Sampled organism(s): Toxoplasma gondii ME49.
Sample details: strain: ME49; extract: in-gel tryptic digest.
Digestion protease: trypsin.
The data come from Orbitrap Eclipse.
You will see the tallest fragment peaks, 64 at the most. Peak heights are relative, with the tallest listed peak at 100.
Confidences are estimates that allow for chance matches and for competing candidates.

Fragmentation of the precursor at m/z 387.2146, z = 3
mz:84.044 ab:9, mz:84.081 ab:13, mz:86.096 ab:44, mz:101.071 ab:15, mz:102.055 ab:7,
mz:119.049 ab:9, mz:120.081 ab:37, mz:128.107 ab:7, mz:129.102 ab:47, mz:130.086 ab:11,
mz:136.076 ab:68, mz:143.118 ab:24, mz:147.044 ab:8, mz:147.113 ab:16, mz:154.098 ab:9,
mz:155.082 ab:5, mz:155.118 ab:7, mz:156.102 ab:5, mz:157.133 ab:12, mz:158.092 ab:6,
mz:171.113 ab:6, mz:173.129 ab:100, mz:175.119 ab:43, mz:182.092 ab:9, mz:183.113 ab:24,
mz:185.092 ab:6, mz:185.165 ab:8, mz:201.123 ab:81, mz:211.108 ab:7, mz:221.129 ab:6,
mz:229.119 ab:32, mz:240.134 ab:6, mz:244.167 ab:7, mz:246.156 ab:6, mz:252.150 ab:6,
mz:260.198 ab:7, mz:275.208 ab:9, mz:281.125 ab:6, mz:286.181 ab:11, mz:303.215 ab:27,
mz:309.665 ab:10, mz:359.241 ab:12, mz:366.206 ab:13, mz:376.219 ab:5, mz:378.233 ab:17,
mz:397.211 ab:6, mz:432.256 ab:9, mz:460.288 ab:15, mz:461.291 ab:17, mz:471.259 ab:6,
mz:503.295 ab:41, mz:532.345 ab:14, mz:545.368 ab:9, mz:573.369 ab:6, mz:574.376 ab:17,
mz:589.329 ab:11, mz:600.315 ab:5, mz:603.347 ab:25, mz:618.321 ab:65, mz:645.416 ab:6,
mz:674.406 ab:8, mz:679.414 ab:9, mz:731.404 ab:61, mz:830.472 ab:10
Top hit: TVEVLDAEKR
Confidence in the match: near certain
Mods: none | Monoisotopic mass: 1158.6245 Da | Explained intensity: 53% | Bonds covered: 8 of 9 | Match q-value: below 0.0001 | Protein: Uncharacterized protein (TGME49_217680, S8EUV4) | Protein positions: 1785-1794 | Protein's organism: Toxoplasma gondii
Marked peaks:
mz:84.044 ab:9 = imm E-H2O, mz:84.081 ab:13 = imm K-NH3, mz:86.096 ab:44 = imm L/I, mz:101.071 ab:15 = unknown, mz:102.055 ab:7 = imm E,
mz:119.049 ab:9 = unknown, mz:120.081 ab:37 = unknown, mz:128.107 ab:7 = unknown, mz:129.102 ab:47 = unknown, mz:130.086 ab:11 = unknown,
mz:136.076 ab:68 = unknown, mz:143.118 ab:24 = unknown, mz:147.044 ab:8 = unknown, mz:147.113 ab:16 = unknown, mz:154.098 ab:9 = unknown,
mz:155.082 ab:5 = unknown, mz:155.118 ab:7 = unknown, mz:156.102 ab:5 = unknown, mz:157.133 ab:12 = unknown, mz:158.092 ab:6 = y1-NH3,
mz:171.113 ab:6 = unknown, mz:173.129 ab:100 = a2, mz:175.119 ab:43 = y1, mz:182.092 ab:9 = unknown, mz:183.113 ab:24 = b2-H2O,
mz:185.092 ab:6 = unknown, mz:185.165 ab:8 = unknown, mz:201.123 ab:81 = b2, mz:211.108 ab:7 = internal VE-H2O, mz:221.129 ab:6 = unknown,
mz:229.119 ab:32 = internal VE, mz:240.134 ab:6 = unknown, mz:244.167 ab:7 = unknown, mz:246.156 ab:6 = unknown, mz:252.150 ab:6 = y4^2+,
mz:260.198 ab:7 = unknown, mz:275.208 ab:9 = unknown, mz:281.125 ab:6 = unknown, mz:286.181 ab:11 = unknown, mz:303.215 ab:27 = y2,
mz:309.665 ab:10 = y5^2+, mz:359.241 ab:12 = unknown, mz:366.206 ab:13 = y6^2+, mz:376.219 ab:5 = unknown, mz:378.233 ab:17 = unknown,
mz:397.211 ab:6 = unknown, mz:432.256 ab:9 = y3, mz:460.288 ab:15 = unknown, mz:461.291 ab:17 = unknown, mz:471.259 ab:6 = y8-H2O^2+,
mz:503.295 ab:41 = y4, mz:532.345 ab:14 = unknown, mz:545.368 ab:9 = unknown, mz:573.369 ab:6 = unknown, mz:574.376 ab:17 = unknown,
mz:589.329 ab:11 = unknown, mz:600.315 ab:5 = y5-H2O, mz:603.347 ab:25 = unknown, mz:618.321 ab:65 = y5, mz:645.416 ab:6 = unknown,
mz:674.406 ab:8 = unknown, mz:679.414 ab:9 = unknown, mz:731.404 ab:61 = y6, mz:830.472 ab:10 = y7